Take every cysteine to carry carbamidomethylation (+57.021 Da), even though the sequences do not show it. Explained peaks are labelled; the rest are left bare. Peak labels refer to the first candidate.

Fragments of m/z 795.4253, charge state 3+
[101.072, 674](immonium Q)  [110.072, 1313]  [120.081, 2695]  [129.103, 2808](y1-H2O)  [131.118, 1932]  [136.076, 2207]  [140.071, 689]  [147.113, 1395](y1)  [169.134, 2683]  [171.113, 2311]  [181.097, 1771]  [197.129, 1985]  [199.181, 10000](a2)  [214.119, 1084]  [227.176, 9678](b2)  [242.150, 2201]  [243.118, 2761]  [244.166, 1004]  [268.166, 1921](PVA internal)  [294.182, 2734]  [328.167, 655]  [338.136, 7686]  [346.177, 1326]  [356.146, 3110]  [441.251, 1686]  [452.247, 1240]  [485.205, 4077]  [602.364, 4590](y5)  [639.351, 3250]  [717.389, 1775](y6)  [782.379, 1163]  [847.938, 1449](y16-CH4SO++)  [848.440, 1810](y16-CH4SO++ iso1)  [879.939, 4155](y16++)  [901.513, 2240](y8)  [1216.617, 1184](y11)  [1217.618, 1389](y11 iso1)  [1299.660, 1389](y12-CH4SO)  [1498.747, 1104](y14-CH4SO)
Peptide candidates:
1. ILLQGTPVAQM(+15.99)AEDAIDGERLK - 90%
Modifications: oxidation on M11
Theoretical neutral mass: 2383.2417 Da
Precursor error: +5.2 ppm
Neutral mass: 2383.254 Da
Residues whose order the peaks leave open: L3-T6, P7-M11, A12-D14, A15-I16, G18-L21

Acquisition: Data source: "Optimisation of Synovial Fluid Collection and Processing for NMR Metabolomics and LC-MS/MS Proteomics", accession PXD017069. Sample organism: Equus caballus. Methodological study optimising the collection and processing of equine synovial fluid for NMR metabolomics and LC-MS/MS proteomics. The proteomics part tests reproducibility of native synovial fluid digestion versus ProteoMiner bead enrichment, on-bead digestion, and the addition of a Lys-C pre-digestion step before trypsin, with replicate digests. Sample conditions: material: synovial fluid; digestion: Lys-C then trypsin. enzyme=trypsin. Which instrument? Q Exactive.